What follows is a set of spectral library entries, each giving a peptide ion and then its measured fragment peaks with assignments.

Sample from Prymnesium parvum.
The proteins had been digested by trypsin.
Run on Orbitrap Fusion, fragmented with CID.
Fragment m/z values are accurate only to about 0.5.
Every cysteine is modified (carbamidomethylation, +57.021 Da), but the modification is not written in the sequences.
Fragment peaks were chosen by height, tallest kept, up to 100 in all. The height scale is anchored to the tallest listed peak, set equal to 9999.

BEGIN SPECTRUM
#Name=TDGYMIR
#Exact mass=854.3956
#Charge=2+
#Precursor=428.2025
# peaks
Peak: 754.41 / 356 y6
Peak: 741.57 / 226
Peak: 727.45 / 171
Peak: 701.64 / 220
Peak: 701.33 / 246
Peak: 685.53 / 162
Peak: 684.32 / 193
Peak: 683.42 / 233
Peak: 681.23 / 262 b6
Peak: 670.35 / 200
Peak: 663.36 / 267 b6-H2O
Peak: 645.37 / 218
Peak: 644.54 / 240
Peak: 644.19 / 223
Peak: 643.26 / 228
Peak: 639.35 / 8070 y5
Peak: 603.39 / 360
Peak: 599.33 / 165
Peak: 593.81 / 169
Peak: 588.39 / 623
Peak: 585.20 / 186
Peak: 583.15 / 375 y4 isotope
Peak: 582.31 / 862 y4
Peak: 577.76 / 165
Peak: 568.15 / 374 b5
Peak: 567.17 / 193
Peak: 563.99 / 166
Peak: 562.35 / 160
Peak: 550.14 / 405
Peak: 549.20 / 166
Peak: 535.63 / 157
Peak: 535.28 / 219
Peak: 533.69 / 213
Peak: 533.26 / 211
Peak: 499.66 / 171
Peak: 499.07 / 308
Peak: 459.50 / 361
Peak: 458.38 / 491
Peak: 437.14 / 346 b4
Peak: 422.84 / 188
Peak: 422.35 / 376
Peak: 421.90 / 1936
Peak: 419.78 / 520
Peak: 419.23 / 9999
Peak: 418.72 / 1379
Peak: 416.56 / 262
Peak: 416.12 / 518
Peak: 413.30 / 254
Peak: 412.53 / 187
Peak: 411.25 / 282
Peak: 410.19 / 973
Peak: 409.78 / 180
Peak: 409.12 / 1078 a4
Peak: 403.17 / 204
Peak: 400.33 / 194
Peak: 398.21 / 179
Peak: 397.20 / 302
Peak: 396.19 / 292
Peak: 392.05 / 475
Peak: 391.09 / 991
Peak: 388.80 / 159
Peak: 374.34 / 208
Peak: 371.65 / 444
Peak: 371.10 / 2612
Peak: 369.21 / 269
Peak: 367.23 / 172
Peak: 364.20 / 489
Peak: 357.27 / 399
Peak: 346.12 / 217
Peak: 344.82 / 438
Peak: 342.62 / 330
Peak: 342.20 / 860
Peak: 340.10 / 189
Peak: 333.06 / 158
Peak: 299.54 / 209
Peak: 288.89 / 190
Peak: 288.26 / 762 y2
Peak: 286.19 / 302
Peak: 274.15 / 498 b3
Peak: 273.25 / 158
Peak: 272.29 / 185
Peak: 270.17 / 226 y2-H2O
Peak: 268.15 / 255
Peak: 252.95 / 220
Peak: 227.13 / 184
Peak: 218.24 / 183
Peak: 217.09 / 3601 b2
Peak: 216.06 / 195
Peak: 215.22 / 211
Peak: 213.20 / 176
Peak: 189.09 / 1009 a2
Peak: 187.21 / 206
Peak: 186.12 / 240
Peak: 185.19 / 299
Peak: 175.15 / 680 y1
Peak: 173.04 / 423
Peak: 171.13 / 1317
Peak: 136.19 / 228 immonium Y
Peak: 133.13 / 190
Peak: 129.13 / 363
END SPECTRUM
Estimated confidence: confident

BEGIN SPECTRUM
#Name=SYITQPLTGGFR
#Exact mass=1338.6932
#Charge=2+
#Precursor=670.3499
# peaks
Peak: 1166.52 / 171
Peak: 1165.48 / 134
Peak: 1090.73 / 235 y10 isotope
Peak: 1089.57 / 322 y10
Peak: 999.60 / 129
Peak: 978.34 / 160
Peak: 977.59 / 1034
Peak: 977.06 / 161
Peak: 976.60 / 2417 y9
Peak: 976.20 / 147
Peak: 914.57 / 316
Peak: 905.42 / 144 b8 isotope
Peak: 904.50 / 586 b8
Peak: 897.06 / 166
Peak: 886.43 / 208 b8-H2O
Peak: 876.54 / 476
Peak: 875.49 / 1028 y8
Peak: 866.36 / 164
Peak: 848.59 / 140
Peak: 834.43 / 144
Peak: 826.61 / 175
Peak: 825.87 / 239
Peak: 804.52 / 178 b7 isotope
Peak: 803.38 / 280 b7
Peak: 801.55 / 147
Peak: 801.22 / 246
Peak: 791.39 / 204
Peak: 766.42 / 242
Peak: 748.46 / 3012 y7 isotope
Peak: 747.45 / 9999 y7
Peak: 746.91 / 155
Peak: 730.43 / 189
Peak: 724.41 / 198
Peak: 677.26 / 145
Peak: 664.61 / 173
Peak: 662.30 / 438
Peak: 661.81 / 1549
Peak: 661.34 / 1328 parent-H2O^2+
Peak: 658.70 / 496
Peak: 658.33 / 277
Peak: 656.83 / 139
Peak: 653.42 / 153
Peak: 652.83 / 320
Peak: 652.35 / 164
Peak: 648.80 / 184
Peak: 646.38 / 149
Peak: 638.29 / 127
Peak: 621.26 / 168
Peak: 611.43 / 171
Peak: 608.41 / 157
Peak: 604.31 / 149
Peak: 603.83 / 151
Peak: 594.27 / 942 b5 isotope
Peak: 593.28 / 4209 b5
Peak: 592.30 / 172
Peak: 578.46 / 159
Peak: 578.05 / 133
Peak: 577.72 / 137
Peak: 576.42 / 271
Peak: 576.04 / 324
Peak: 575.30 / 2153 b5-H2O
Peak: 565.32 / 275 a5
Peak: 561.30 / 227
Peak: 558.17 / 229
Peak: 557.25 / 438
Peak: 556.28 / 155
Peak: 550.09 / 147
Peak: 549.24 / 328
Peak: 546.22 / 134
Peak: 545.75 / 517
Peak: 545.27 / 1075 y10^2+
Peak: 538.34 / 139 y5 isotope
Peak: 537.19 / 572 y5
Peak: 531.31 / 144
Peak: 513.57 / 127
Peak: 496.17 / 180
Peak: 495.30 / 308
Peak: 488.73 / 185
Peak: 466.18 / 223
Peak: 465.64 / 175
Peak: 465.17 / 1205 b4
Peak: 462.03 / 152
Peak: 447.22 / 875 b4-H2O
Peak: 442.25 / 134
Peak: 437.16 / 347
Peak: 436.22 / 1244 y4
Peak: 429.29 / 134
Peak: 427.27 / 139
Peak: 391.20 / 129
Peak: 365.18 / 238 b3 isotope
Peak: 364.17 / 1748 b3
Peak: 343.22 / 330
Peak: 325.24 / 208
Peak: 319.13 / 181
Peak: 312.10 / 130
Peak: 252.08 / 137
Peak: 251.08 / 1394 b2
Peak: 230.21 / 195
Peak: 223.10 / 912 a2
Peak: 215.23 / 155
END SPECTRUM
Estimated confidence: confident

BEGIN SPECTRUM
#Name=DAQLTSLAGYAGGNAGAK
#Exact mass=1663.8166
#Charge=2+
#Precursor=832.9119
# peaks
Peak: 1533.29 / 830
Peak: 1430.51 / 1004
Peak: 1429.56 / 1282
Peak: 1373.85 / 843
Peak: 1237.51 / 964 y14
Peak: 1203.84 / 972
Peak: 1148.50 / 2012 b12
Peak: 1136.31 / 1498
Peak: 1098.54 / 813
Peak: 1091.61 / 3369 b11
Peak: 1074.59 / 916
Peak: 1073.62 / 1195
Peak: 1072.56 / 1763
Peak: 1061.10 / 1021
Peak: 1056.55 / 1090
Peak: 1025.07 / 876
Peak: 1020.79 / 1272
Peak: 1020.45 / 1806 b10
Peak: 1017.53 / 962
Peak: 1006.52 / 840
Peak: 1002.54 / 2162 b10-H2O
Peak: 993.63 / 1123
Peak: 983.84 / 3137
Peak: 982.83 / 936
Peak: 961.32 / 884
Peak: 943.38 / 1132
Peak: 936.69 / 2116
Peak: 936.36 / 2771 y11
Peak: 928.83 / 823
Peak: 927.94 / 931
Peak: 911.96 / 906
Peak: 876.31 / 818
Peak: 872.35 / 1299
Peak: 865.47 / 9999 y10
Peak: 857.71 / 1009
Peak: 857.38 / 911 b9
Peak: 855.44 / 929
Peak: 824.39 / 2032
Peak: 823.82 / 2732 parent-H2O^2+
Peak: 823.31 / 4577
Peak: 822.26 / 901
Peak: 816.46 / 1559
Peak: 815.37 / 2048
Peak: 814.87 / 3227
Peak: 814.30 / 2358
Peak: 811.89 / 1059
Peak: 809.40 / 1559
Peak: 808.61 / 2174
Peak: 803.64 / 1617
Peak: 801.85 / 858
Peak: 800.74 / 2917
Peak: 800.33 / 4763 b8
Peak: 796.35 / 1997
Peak: 794.01 / 1503
Peak: 791.71 / 1226
Peak: 791.27 / 1127
Peak: 784.27 / 2239
Peak: 782.70 / 1008
Peak: 782.33 / 1412 b8-H2O
Peak: 779.65 / 843
Peak: 777.92 / 1030
Peak: 775.50 / 1620 y17^2+
Peak: 775.18 / 1963
Peak: 773.35 / 888
Peak: 769.56 / 1015
Peak: 754.66 / 1078
Peak: 753.07 / 1121
Peak: 735.53 / 1457
Peak: 728.52 / 905
Peak: 711.38 / 3581 b7-H2O
Peak: 710.92 / 1291
Peak: 709.31 / 884
Peak: 703.21 / 954
Peak: 701.25 / 1903
Peak: 693.40 / 1037
Peak: 666.39 / 924
Peak: 656.95 / 821
Peak: 645.88 / 1032
Peak: 645.33 / 3715 y8
Peak: 624.74 / 826
Peak: 591.37 / 810
Peak: 574.29 / 6913 y7
Peak: 573.21 / 1434
Peak: 571.43 / 809
Peak: 565.79 / 873
Peak: 540.04 / 945
Peak: 530.42 / 1763
Peak: 529.24 / 3535 b5
Peak: 519.14 / 1296
Peak: 517.20 / 1333 y6
Peak: 482.17 / 1185
Peak: 460.19 / 1131 y5
Peak: 402.79 / 993
Peak: 402.35 / 2407
Peak: 390.05 / 936
Peak: 367.17 / 803
Peak: 343.95 / 922
Peak: 315.05 / 854
Peak: 314.23 / 1288
Peak: 275.15 / 1676 y3
END SPECTRUM
Estimated confidence: confident